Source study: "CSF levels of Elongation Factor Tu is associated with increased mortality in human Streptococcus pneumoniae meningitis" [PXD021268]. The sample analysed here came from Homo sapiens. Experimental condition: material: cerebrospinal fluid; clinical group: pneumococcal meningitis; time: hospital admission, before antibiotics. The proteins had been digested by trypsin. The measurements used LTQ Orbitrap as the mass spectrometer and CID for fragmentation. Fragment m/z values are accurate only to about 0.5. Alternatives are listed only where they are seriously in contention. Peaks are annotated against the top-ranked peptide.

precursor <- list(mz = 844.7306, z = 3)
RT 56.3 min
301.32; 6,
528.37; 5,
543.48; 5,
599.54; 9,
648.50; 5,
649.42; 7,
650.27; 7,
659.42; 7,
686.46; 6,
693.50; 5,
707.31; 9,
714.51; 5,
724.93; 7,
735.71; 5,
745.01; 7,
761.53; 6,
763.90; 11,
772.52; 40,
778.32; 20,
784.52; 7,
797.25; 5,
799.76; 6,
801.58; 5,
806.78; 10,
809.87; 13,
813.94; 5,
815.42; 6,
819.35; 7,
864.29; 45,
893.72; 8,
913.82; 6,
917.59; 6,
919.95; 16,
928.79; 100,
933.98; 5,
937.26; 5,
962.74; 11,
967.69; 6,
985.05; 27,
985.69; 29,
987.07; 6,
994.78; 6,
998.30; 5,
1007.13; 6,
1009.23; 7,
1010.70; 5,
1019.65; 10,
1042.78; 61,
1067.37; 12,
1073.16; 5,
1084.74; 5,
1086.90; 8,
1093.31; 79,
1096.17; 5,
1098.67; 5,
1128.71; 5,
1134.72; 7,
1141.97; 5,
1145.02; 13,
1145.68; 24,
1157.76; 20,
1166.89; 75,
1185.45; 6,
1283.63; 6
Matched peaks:
y12^2	707.31
y13^2 +N	763.90
y15^2 +AE	864.29
y16^2 +E	928.79
y17^2 +L	985.05
y18^2 +D	1042.78
y19^2 +T	1093.31
y20^2 +F	1166.89
b20^2	1145.02
y7-17	714.51
y20-18^2	1157.76
y21-18^3	809.87
y20^3 or a7	778.32
b19-18^2 or b19-17^2	1086.90
Sequences that fit:
1) SLFTDLEAENDVLH(cam)C(cam)VAFAVPK [more likely than not]